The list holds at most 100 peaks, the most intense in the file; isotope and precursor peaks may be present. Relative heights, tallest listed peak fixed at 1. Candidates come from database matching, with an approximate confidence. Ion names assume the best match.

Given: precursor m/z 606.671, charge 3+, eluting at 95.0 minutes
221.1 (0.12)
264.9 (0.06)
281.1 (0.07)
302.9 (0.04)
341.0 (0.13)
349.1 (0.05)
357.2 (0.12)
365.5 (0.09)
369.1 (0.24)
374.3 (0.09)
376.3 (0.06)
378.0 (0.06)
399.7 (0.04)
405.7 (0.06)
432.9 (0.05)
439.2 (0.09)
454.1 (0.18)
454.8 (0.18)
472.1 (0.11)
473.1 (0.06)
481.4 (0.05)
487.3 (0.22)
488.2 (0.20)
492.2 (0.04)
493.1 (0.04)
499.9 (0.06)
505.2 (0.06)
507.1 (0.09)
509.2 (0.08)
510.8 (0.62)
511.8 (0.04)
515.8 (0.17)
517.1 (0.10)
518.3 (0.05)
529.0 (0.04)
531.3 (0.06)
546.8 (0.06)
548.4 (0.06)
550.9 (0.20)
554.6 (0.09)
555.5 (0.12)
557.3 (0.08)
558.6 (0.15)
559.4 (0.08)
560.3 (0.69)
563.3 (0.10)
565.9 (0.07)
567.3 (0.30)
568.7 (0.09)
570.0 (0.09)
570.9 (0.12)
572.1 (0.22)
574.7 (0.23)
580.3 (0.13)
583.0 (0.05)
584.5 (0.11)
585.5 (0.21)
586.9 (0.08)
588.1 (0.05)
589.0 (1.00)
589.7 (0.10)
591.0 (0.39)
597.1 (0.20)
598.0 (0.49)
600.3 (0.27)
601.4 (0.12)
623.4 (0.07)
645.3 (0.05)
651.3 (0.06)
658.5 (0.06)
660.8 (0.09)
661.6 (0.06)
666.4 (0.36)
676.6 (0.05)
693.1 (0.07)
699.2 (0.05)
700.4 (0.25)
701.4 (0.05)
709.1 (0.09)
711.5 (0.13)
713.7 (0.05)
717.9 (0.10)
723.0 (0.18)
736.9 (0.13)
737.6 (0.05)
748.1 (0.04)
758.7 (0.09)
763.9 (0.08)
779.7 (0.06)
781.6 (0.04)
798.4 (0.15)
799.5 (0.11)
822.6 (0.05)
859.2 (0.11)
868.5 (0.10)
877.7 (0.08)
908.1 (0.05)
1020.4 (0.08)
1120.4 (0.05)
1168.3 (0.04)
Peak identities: 374.3 [y(3)], 487.3 [y(4)], 600.3 [y(5)], 798.4 [y(7)], 548.4 [y(10)^2], 454.1 [b(8)^2], 1020.4 [b(9)], 510.8 [b(9)^2], 560.3 [b(10)^2], 666.4 [b(12)^2], 723.0 [b(13)^2 or b(6)], 601.4 [y(5) iso1]
Top candidate: (+57.02)-DDYKGSSPIVVLLNLK [0.65]
Observed mass: 1816.991 Da

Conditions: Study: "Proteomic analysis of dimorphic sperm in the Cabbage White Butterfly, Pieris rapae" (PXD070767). The sample under study is from Pieris rapae rapae. The sample: health: wild-caught adult male. enzyme=trypsin. The peptide ions were fragmented by CID; the mass spectrometer was Orbitrap Fusion Lumos. MS2 resolution: low (0.5 m/z tolerance).